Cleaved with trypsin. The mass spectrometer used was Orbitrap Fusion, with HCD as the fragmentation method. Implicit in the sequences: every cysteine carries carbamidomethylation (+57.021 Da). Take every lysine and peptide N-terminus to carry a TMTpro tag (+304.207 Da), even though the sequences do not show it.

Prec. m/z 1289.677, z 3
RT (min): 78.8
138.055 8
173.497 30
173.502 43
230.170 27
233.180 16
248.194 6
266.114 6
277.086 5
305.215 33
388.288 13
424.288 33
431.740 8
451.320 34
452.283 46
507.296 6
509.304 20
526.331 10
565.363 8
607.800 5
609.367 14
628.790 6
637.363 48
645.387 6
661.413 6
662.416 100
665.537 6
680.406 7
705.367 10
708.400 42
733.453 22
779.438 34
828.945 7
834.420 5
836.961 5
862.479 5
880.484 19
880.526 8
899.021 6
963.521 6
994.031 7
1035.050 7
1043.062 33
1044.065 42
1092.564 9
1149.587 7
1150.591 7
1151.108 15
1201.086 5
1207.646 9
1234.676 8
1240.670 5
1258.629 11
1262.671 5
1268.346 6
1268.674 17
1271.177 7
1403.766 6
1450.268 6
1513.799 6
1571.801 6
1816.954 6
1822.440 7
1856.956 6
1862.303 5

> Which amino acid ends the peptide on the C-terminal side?
K, lysine.

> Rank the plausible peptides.
FGQAATM(ox)EGIGAIGGTPPAFNRPAPGAEFAPNK, probability 0.99

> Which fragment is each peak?
y1 (451.320); y2 (565.363); y3 (662.416); y4 (733.453); y5 (880.526); y9 (1234.676); y13^2 (836.961); y17^2 (1043.062); y23^2 (1271.177); b1 (452.283); b2 (509.304); b3 (637.363); b4 (708.400); b5 (779.438); b6 (880.484); y3-17 (645.387); y23-17^2 (1262.671); y29-17^2 (1571.801); b6-18 (862.479); b7-64 (963.521); b8-64 (1092.564); b9-64 (1149.587); a1 (424.288); a3 (609.367); a4 (680.406); prec-64^3 (1268.346); internal M(ox)E (277.086); cleaved tag (305.215); b9-64 isotope (1150.591); prec-64^3 isotope (1268.674)

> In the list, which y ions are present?
y1, y2, y3, y4, y5, y9, y13, y17 and y23.

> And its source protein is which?
Non-POU domain-containing octamer-binding protein (Nono, Q5FVM4), residues 440 to 472 (not unique: other genes encoding it, 1).

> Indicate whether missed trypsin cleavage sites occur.
No site was missed.